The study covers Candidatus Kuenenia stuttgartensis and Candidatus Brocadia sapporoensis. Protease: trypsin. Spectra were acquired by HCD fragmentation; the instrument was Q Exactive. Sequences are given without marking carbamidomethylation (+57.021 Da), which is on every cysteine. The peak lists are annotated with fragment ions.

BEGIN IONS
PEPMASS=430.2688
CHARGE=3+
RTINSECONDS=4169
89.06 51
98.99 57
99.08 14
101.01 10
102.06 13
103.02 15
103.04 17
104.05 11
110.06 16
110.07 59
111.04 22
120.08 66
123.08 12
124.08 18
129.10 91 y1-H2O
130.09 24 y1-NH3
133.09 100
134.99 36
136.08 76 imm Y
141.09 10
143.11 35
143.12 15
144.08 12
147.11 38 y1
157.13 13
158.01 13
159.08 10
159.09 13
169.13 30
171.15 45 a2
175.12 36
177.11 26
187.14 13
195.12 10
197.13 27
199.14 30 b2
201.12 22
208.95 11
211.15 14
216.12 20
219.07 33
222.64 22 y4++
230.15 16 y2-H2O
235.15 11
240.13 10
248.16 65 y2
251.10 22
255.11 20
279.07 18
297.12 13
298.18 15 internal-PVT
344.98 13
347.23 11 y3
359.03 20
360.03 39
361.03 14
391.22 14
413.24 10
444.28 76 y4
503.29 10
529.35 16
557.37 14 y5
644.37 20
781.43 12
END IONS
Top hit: VVVYTGILPVTK (prob. 99%)
PTMs: none
Explained intensity: 31%
Residues whose order the peaks leave open: V3-I7